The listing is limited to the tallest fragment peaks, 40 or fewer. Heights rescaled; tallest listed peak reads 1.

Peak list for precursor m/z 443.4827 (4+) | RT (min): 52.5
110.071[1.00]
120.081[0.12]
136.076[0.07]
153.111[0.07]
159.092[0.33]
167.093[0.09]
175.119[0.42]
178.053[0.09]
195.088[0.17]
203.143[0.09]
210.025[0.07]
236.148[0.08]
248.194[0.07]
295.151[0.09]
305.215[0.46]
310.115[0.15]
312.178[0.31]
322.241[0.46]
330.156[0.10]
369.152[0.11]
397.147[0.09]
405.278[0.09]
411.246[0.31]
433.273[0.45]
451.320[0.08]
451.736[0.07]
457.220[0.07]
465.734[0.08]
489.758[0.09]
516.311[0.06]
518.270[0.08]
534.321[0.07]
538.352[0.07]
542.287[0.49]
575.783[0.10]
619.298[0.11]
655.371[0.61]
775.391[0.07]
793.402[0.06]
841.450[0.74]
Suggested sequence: (+304.21)-QTSDGHWLMVHR
Chance of being right: 0.99
Other possibilities: n/a
Modifications: a TMTpro tag on the N-terminus
Chemical formula: C71[13C]7H120N22[15N]2O21S
Error: +3.4 ppm
Explained intensity: 81%
Protein: Copine-3 (Cpne3, Q8BT60)
Position in protein: 168-179
Peak labels: 110.071 H immonium | 159.092 W immonium | 167.093 internal-GH-CO | 175.119 y_1 | 195.088 internal-GH | 295.151 y_2-NH3 | 305.215 whole tag | 310.115 internal-DGH | 312.178 y_2 | 397.147 internal-SDGH | 405.278 a_1 | 411.246 y_3 | 433.273 b_1 | 457.220 b_6-NH3^2 | 465.734 b_6^2 | 489.758 y_7^2 | 516.311 b_2-H2O | 518.270 y_8^2 | 534.321 b_2 | 542.287 y_4 | 575.783 y_9^2 | 619.298 y_10^2 | 655.371 y_5 | 775.391 b_5-H2O | 793.402 b_5 | 841.450 y_6

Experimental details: Species listed for the study: Acyrthosiphon pisum and Mus musculus. The protein sample was treated with trypsin for digestion. How were the ions fragmented? By HCD.